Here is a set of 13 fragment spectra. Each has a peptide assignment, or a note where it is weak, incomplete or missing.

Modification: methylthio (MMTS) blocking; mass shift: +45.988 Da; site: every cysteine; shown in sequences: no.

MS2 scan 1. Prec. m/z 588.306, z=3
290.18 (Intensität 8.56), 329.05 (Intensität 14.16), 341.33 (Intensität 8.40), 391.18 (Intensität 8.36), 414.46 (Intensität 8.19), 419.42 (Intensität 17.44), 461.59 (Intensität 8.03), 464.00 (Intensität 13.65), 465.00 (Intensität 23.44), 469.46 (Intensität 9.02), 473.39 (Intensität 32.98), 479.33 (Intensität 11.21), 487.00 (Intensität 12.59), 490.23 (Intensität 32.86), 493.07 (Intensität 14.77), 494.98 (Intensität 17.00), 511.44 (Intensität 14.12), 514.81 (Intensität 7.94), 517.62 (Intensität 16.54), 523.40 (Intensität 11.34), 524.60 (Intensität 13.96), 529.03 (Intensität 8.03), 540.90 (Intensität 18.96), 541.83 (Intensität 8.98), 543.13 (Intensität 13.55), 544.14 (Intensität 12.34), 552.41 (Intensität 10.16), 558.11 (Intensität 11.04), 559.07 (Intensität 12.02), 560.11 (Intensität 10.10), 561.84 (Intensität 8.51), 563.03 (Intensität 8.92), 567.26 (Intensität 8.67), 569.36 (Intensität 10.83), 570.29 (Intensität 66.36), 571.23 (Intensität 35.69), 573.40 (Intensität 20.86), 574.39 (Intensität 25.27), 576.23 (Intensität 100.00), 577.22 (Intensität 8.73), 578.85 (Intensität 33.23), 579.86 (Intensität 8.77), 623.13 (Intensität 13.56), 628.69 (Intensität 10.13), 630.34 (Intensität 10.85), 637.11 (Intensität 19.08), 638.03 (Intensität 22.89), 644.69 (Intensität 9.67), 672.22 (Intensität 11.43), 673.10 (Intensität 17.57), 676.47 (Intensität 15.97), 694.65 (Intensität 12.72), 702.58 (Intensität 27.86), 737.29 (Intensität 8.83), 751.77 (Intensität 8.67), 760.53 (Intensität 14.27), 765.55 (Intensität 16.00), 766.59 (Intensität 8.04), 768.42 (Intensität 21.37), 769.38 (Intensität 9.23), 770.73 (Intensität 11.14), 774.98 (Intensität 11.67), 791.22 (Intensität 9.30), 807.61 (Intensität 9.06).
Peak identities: no assignments
Putative IDs: not identified
Precursor neutral mass: 1761.896 Da

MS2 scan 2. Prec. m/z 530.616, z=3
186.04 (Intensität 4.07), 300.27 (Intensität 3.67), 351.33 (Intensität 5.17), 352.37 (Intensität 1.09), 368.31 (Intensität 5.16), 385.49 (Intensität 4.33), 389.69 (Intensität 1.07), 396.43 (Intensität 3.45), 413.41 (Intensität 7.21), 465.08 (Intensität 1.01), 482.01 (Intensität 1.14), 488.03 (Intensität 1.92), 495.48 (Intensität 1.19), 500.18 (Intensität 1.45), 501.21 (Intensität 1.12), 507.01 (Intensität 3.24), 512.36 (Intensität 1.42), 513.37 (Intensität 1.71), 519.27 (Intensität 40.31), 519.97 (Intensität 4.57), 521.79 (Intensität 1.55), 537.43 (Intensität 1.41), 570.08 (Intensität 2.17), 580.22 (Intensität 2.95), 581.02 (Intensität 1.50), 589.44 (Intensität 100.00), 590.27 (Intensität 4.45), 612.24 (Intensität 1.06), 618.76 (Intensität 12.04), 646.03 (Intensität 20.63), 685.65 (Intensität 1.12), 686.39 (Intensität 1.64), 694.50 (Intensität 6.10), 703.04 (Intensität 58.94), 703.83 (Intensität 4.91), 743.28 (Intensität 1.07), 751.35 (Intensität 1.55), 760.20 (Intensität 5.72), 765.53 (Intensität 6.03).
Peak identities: 300.27 = b(3); 396.43 = b(4)-NH3; 413.41 = b(4); 589.44 = y(10) 2+; 646.03 = y(11) 2+; 703.04 = y(12) 2+; 760.20 = y(13) 2+
Putative IDs:
1) ANNIPFMDVEALKK (90%)
Molecular formula: C71H116N18O21S
Precursor neutral mass: 1588.826 Da

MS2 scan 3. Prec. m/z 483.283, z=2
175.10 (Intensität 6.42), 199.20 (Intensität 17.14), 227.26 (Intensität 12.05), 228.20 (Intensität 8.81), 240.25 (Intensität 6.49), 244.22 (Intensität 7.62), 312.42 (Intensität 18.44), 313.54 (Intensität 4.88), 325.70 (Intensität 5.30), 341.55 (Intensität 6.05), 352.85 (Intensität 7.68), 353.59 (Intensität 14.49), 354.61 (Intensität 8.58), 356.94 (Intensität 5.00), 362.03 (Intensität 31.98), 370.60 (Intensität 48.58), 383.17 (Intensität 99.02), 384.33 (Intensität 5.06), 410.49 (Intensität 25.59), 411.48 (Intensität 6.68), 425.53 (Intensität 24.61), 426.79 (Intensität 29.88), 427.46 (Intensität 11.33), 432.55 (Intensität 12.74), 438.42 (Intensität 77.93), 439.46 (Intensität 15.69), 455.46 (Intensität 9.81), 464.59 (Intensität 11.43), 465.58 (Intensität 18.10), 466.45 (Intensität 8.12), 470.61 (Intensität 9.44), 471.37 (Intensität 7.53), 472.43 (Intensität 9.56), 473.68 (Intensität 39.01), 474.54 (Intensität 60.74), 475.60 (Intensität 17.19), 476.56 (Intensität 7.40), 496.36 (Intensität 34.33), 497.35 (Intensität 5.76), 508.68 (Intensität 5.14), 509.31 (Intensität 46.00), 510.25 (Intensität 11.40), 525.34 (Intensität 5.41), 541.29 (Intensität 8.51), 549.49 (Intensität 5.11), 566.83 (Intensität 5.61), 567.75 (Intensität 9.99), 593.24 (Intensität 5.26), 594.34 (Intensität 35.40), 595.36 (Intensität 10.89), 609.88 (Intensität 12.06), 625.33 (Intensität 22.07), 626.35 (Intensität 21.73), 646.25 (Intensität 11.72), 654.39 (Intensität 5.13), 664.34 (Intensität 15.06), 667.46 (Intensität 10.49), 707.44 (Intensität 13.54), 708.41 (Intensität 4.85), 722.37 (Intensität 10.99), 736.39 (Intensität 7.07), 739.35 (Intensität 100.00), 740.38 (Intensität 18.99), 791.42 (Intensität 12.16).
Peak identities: 175.10 = y(1); 199.20 = a(2); 227.26 = b(2); 312.42 = y(2); 370.60 = y(6) 2+; 425.53 = y(3); 426.79 = y(7) 2+; 474.54 = prec-H2O 2+; 496.36 = y(4); 497.35 = y(4) isotope; 541.29 = b(5); 625.33 = y(5); 654.39 = b(6); 722.37 = y(6)-NH3; 739.35 = y(6); 740.38 = y(6) isotope; 791.42 = b(7)
Putative IDs:
1) LLNEAIHR (90%)
Molecular formula: C42H72N14O12
From protein: Phosphotransferase (BEMITA_LOCUS4387, A0A9P0EZ48)
Precursor neutral mass: 964.551 Da

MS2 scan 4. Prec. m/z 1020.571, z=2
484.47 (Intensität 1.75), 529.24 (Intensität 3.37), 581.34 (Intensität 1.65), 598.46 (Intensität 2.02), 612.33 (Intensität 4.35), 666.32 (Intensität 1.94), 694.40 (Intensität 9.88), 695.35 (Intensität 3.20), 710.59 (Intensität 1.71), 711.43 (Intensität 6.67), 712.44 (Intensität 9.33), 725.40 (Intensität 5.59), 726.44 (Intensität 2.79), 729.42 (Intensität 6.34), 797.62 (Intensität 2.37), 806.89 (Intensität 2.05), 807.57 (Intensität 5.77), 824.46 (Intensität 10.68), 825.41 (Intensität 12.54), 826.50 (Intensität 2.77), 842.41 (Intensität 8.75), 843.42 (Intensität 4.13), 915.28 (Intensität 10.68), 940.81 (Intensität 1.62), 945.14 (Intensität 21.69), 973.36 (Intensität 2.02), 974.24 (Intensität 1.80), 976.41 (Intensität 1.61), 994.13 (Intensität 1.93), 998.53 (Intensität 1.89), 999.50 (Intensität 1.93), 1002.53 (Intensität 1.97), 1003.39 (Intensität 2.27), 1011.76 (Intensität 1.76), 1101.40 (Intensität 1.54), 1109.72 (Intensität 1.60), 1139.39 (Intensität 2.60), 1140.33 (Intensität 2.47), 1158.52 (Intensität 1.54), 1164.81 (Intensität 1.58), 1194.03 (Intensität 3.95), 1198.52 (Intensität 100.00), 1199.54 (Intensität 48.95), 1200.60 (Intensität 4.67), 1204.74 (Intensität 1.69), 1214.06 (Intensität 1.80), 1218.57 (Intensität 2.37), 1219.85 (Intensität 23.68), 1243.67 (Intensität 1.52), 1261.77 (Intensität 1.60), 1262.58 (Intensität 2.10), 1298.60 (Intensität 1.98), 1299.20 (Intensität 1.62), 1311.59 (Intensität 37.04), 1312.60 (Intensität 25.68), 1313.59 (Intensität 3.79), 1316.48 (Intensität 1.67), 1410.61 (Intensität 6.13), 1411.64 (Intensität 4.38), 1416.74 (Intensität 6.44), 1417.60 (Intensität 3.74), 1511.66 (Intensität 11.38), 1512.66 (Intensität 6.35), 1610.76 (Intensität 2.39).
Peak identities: no assignments
Putative IDs: unidentified
Precursor neutral mass: 2039.127 Da

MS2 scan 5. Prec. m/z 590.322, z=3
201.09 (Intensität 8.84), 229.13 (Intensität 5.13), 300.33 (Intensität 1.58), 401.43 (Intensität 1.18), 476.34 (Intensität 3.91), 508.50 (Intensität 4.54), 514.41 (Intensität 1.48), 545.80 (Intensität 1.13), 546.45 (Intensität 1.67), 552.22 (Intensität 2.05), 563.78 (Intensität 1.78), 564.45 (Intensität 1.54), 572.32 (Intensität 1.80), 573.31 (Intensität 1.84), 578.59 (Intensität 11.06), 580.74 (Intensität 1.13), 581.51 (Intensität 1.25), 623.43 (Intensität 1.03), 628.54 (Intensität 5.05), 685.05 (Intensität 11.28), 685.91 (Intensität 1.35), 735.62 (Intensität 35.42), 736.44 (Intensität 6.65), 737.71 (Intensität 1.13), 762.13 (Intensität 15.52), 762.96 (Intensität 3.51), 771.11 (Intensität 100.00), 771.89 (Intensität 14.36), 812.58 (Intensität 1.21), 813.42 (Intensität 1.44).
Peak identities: 201.09 = a(2) or b(4) 2+; 229.13 = b(2); 552.22 = y(14) 3+; 628.54 = y(10) 2+; 685.05 = y(11) 2+; 735.62 = y(12) 2+; 762.13 = y(13)-H2O 2+; 771.11 = y(13) 2+
Putative IDs:
1) DLATLEPLKDFEHLK (90%)
Molecular formula: C81H129N19O25
From protein: Acidic leucine-rich nuclear phosphoprotein 32 family member A (BEMITA_LOCUS7845, A0A9P0ACN9)
Precursor neutral mass: 1767.944 Da

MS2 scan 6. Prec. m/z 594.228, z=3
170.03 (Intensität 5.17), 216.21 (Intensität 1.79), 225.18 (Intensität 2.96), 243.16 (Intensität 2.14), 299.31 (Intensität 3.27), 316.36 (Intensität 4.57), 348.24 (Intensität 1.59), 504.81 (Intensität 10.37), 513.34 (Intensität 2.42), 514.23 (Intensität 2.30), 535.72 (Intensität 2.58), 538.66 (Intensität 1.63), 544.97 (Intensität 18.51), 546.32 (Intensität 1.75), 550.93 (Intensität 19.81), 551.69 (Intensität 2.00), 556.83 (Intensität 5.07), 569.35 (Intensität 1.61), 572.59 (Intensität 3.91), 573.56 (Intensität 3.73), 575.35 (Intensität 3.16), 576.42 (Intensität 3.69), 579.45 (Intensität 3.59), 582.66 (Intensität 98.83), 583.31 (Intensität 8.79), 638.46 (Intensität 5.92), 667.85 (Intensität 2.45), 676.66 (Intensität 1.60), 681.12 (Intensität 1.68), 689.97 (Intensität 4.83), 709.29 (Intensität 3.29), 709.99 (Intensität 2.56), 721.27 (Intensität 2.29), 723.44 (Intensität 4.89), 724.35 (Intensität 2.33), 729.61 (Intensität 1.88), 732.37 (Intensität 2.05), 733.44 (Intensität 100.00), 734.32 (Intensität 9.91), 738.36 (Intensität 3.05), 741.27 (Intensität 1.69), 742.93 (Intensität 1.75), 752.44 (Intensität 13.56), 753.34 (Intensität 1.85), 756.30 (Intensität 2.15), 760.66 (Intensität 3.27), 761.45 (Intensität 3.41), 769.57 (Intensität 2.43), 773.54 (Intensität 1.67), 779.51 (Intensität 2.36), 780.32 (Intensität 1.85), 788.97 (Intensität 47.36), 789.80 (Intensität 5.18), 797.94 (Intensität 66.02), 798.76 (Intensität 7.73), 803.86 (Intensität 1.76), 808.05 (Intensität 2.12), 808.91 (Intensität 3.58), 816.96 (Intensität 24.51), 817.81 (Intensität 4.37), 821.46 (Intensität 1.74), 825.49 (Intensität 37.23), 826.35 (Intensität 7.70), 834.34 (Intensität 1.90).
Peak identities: no assignments
Putative IDs: unidentified
Precursor neutral mass: 1779.662 Da

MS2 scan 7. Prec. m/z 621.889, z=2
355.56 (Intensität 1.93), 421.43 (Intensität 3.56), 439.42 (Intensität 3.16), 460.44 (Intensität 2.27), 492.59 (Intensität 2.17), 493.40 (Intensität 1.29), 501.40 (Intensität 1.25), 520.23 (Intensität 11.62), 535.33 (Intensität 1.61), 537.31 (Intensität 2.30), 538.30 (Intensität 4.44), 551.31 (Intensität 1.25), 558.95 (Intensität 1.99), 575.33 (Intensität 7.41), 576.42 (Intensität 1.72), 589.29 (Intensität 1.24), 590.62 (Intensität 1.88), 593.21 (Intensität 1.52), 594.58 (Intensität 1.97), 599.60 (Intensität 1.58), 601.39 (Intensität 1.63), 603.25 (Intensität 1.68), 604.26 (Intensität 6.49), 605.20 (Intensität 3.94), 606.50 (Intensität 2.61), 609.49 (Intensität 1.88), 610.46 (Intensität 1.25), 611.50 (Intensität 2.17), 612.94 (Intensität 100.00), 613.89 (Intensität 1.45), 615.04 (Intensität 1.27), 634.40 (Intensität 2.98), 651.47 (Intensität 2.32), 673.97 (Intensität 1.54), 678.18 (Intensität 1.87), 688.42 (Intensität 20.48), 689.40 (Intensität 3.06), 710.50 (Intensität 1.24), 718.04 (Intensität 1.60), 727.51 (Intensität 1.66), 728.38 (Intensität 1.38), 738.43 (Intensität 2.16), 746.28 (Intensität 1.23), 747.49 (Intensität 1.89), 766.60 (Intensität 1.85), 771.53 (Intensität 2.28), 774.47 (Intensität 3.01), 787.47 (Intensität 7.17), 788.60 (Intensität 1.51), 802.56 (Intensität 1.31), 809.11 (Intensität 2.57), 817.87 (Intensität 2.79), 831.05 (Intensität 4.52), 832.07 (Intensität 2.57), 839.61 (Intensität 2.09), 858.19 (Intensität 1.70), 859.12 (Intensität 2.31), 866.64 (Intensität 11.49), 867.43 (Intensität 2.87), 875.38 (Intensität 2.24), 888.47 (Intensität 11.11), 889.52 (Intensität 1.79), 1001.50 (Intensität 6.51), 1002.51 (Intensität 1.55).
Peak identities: 460.44 = y(4); 537.31 = b(5)-H2O; 538.30 = b(5)-NH3; 575.33 = y(5); 576.42 = y(5) isotope; 612.94 = prec-H2O 2+; 651.47 = b(6)-NH3; 688.42 = y(6); 689.40 = y(6) isotope; 787.47 = y(7); 788.60 = y(7) isotope; 866.64 = b(8)-H2O; 888.47 = y(8); 889.52 = y(8) isotope
Putative IDs:
1) QLITVLDTVLK (90%)
Molecular formula: C57H103N13O17
From protein: 2-oxoadipate dioxygenase/decarboxylase (BEMITA_LOCUS765, A0A9N9ZX77)
Precursor neutral mass: 1241.763 Da

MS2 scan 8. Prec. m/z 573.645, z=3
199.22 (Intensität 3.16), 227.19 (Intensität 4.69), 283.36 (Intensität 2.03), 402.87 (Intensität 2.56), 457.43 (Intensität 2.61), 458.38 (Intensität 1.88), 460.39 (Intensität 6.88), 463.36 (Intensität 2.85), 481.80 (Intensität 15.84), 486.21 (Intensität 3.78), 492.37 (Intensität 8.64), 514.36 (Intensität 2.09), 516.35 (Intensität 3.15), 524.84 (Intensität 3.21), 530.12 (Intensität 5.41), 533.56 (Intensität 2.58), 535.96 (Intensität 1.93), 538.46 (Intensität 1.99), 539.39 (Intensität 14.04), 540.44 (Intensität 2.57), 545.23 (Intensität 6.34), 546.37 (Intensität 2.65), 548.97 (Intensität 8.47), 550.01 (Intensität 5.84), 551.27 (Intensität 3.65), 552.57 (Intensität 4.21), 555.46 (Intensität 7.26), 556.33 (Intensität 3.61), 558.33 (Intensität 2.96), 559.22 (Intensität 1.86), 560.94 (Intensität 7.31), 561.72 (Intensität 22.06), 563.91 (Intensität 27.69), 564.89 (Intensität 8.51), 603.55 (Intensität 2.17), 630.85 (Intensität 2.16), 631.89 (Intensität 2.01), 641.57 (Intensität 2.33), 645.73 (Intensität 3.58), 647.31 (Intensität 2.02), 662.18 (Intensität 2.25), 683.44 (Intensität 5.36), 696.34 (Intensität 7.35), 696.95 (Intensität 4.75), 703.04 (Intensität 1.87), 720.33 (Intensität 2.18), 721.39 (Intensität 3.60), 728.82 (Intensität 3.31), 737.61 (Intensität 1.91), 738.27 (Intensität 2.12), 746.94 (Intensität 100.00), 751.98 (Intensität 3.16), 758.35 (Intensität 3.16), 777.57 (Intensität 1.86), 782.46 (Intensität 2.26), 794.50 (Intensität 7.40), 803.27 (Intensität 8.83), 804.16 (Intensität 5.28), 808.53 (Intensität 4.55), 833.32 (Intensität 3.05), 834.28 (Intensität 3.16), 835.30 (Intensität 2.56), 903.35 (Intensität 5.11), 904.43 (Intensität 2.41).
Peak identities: 199.22 = a(2); 227.19 = b(2); 402.87 = y(7) 2+; 460.39 = y(8) 2+; 492.37 = y(13)-H2O 3+; 524.84 = y(9) 2+; 558.33 = b(5); 746.94 = y(13) 2+; 803.27 = y(14) 2+
Putative IDs:
1) ILTTELEDRLETTGK (98%)
Molecular formula: C73H127N19O28
From protein: DUF3456 domain-containing protein (BEMITA_LOCUS12069, A0A9P0AKB4)
Precursor neutral mass: 1717.913 Da

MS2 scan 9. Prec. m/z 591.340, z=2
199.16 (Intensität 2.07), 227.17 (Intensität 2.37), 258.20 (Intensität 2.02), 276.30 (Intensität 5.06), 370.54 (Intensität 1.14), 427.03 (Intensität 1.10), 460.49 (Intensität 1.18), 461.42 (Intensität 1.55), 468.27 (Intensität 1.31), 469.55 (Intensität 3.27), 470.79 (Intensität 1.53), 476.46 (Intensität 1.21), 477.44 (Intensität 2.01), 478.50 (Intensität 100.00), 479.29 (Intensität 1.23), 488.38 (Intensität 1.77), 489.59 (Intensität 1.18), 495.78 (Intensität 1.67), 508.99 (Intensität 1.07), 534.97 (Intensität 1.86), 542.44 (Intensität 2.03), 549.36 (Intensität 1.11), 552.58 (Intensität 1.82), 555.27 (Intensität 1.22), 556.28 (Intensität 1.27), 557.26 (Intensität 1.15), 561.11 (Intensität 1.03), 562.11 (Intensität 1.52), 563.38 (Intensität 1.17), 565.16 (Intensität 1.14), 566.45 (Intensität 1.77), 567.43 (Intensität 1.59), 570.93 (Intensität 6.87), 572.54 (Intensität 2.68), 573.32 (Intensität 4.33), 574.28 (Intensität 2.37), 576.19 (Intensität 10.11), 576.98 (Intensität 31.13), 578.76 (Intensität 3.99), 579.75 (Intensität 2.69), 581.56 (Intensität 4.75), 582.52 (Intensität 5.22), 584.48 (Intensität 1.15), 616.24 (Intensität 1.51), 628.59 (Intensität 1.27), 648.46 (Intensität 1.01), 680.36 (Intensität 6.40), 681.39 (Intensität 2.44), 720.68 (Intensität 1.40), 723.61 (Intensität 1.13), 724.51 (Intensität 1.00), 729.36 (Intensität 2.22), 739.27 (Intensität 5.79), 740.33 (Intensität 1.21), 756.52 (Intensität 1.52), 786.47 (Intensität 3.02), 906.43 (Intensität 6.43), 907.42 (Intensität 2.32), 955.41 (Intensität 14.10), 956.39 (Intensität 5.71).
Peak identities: 199.16 = a(2); 227.17 = b(2); 258.20 = y(2)-H2O; 276.30 = y(2); 478.50 = y(8) 2+; 582.52 = prec-H2O 2+; 729.36 = y(6); 906.43 = b(8); 907.42 = b(8) isotope; 955.41 = y(8); 956.39 = y(8) isotope
Putative IDs:
1) IIPELKPDEK (80%)
Precursor neutral mass: 1180.665 Da

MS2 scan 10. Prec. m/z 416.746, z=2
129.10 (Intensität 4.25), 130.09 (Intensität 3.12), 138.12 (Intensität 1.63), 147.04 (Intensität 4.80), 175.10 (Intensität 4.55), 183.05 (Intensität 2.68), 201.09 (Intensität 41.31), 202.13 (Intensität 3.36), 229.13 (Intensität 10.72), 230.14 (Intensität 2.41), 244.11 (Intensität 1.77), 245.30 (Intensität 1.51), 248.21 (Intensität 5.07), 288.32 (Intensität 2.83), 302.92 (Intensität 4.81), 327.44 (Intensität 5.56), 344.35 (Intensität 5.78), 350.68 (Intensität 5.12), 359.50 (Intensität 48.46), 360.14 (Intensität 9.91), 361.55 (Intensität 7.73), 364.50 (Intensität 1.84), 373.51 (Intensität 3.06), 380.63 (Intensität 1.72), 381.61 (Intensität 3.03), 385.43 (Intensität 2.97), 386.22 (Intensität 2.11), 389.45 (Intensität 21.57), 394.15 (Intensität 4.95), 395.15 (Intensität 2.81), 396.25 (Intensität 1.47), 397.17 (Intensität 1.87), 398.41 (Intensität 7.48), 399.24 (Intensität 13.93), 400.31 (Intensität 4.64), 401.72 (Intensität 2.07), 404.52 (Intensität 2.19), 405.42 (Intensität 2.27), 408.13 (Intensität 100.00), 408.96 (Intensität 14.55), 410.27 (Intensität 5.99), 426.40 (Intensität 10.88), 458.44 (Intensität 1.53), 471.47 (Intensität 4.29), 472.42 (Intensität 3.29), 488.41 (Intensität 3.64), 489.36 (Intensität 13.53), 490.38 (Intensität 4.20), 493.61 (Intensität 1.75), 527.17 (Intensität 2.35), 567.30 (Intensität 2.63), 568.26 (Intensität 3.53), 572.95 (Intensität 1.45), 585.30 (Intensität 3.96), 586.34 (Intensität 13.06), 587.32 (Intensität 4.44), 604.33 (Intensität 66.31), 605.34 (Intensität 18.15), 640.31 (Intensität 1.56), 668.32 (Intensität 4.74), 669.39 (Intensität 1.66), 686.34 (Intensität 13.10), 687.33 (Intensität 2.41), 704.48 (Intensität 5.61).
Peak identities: 129.10 = y(1)-H2O; 147.04 = y(1); 201.09 = a(2); 229.13 = b(2); 248.21 = y(2); 359.50 = y(6) 2+; 408.13 = prec-H2O 2+; 489.36 = y(4); 490.38 = y(4) isotope; 567.30 = b(5)-H2O; 568.26 = b(5)-NH3; 585.30 = b(5); 586.34 = y(5)-H2O; 604.33 = y(5); 605.34 = y(5) isotope; 668.32 = b(6)-H2O; 686.34 = b(6); 687.33 = b(6) isotope
Putative IDs:
1) DLDKLTK (90%)
Molecular formula: C36H65N9O13
From protein: Trifunctional enzyme subunit alpha, mitochondrial (BEMITA_LOCUS118, A0AAI8Y632)
Precursor neutral mass: 831.477 Da

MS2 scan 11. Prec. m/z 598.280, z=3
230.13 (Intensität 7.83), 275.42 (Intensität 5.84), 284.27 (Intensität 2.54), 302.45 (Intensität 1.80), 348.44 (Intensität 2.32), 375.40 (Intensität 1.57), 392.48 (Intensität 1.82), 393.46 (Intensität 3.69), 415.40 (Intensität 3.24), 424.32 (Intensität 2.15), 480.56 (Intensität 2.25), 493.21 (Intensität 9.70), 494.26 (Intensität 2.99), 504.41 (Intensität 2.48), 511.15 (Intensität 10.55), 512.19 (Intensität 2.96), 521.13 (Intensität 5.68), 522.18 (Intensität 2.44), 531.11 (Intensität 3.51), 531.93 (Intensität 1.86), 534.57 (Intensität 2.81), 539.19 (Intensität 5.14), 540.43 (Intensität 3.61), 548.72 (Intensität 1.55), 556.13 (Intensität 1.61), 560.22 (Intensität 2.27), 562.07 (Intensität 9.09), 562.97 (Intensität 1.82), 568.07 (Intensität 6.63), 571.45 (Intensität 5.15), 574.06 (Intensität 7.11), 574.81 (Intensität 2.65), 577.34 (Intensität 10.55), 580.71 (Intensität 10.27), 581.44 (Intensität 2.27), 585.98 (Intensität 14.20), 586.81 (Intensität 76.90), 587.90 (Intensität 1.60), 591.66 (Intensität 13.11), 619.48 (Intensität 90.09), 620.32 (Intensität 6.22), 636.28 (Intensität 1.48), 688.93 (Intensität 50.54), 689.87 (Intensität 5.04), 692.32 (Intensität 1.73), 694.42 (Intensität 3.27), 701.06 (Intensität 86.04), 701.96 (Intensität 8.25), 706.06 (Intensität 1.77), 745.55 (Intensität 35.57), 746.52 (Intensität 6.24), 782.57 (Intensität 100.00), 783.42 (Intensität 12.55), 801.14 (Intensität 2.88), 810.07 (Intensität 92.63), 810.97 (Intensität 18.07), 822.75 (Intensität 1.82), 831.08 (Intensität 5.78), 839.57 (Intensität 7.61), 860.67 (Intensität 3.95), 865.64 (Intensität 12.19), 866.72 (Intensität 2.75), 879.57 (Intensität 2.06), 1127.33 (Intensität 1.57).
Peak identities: no assignments
Putative IDs: unassigned
Precursor neutral mass: 1791.818 Da

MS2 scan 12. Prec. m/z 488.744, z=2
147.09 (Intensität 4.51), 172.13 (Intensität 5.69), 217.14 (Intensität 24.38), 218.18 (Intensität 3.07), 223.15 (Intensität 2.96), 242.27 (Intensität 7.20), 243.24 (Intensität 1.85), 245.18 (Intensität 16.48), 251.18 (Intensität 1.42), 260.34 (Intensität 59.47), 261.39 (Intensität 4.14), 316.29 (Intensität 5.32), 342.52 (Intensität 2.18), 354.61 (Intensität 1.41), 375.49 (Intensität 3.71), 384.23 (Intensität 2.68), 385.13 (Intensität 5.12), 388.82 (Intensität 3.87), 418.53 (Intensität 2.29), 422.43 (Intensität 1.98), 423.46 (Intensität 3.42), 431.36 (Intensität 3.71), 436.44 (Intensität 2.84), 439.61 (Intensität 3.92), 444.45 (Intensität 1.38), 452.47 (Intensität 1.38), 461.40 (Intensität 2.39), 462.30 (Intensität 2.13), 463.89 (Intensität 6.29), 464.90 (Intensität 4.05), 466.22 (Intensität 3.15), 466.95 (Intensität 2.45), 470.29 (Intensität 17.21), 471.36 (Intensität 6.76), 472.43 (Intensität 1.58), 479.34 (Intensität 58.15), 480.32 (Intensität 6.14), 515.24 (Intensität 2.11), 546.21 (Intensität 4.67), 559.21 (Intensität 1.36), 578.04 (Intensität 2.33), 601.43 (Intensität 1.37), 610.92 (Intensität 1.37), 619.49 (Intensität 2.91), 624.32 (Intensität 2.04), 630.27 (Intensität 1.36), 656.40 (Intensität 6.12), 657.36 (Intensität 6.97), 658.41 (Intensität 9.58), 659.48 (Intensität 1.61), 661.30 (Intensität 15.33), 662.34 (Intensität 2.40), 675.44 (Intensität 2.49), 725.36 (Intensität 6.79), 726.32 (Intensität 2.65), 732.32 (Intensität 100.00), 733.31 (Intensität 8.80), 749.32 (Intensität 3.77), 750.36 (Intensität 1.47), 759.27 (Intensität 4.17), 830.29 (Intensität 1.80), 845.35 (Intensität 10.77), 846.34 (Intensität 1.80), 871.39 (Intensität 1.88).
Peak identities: 147.09 = y(1); 217.14 = a(2); 245.18 = b(2); 316.29 = b(3); 479.34 = prec-H2O 2+; 546.21 = y(5); 559.21 = b(5); 630.27 = b(6); 661.30 = y(6); 662.34 = y(6) isotope; 732.32 = y(7); 733.31 = y(7) isotope; 759.27 = b(7); 845.35 = y(8); 846.34 = y(8) isotope
Putative IDs:
1) MLADQAEAK (95%)
Molecular formula: C40H69N11O15S
From protein: Ribosomal protein L19 (BEMITA_LOCUS5629, A0A9P0A8V8)
Precursor neutral mass: 975.473 Da

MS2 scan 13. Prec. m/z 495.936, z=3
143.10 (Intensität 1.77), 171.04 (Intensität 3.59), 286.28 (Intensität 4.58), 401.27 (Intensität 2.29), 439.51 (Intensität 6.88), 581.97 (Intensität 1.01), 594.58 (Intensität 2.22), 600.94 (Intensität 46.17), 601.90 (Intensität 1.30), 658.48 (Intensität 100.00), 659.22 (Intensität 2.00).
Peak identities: no assignments
Putative IDs: none found
Precursor neutral mass: 1484.786 Da

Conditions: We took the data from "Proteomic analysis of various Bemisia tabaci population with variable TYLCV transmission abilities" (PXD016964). This sample is of Bemisia tabaci origin. Experimental condition: material: whole adult insects; medium: cotton seedlings. Digestion was done with trypsin. Acquisition instrument: LTQ Orbitrap Velos. MS2 resolution: low (0.5 m/z tolerance).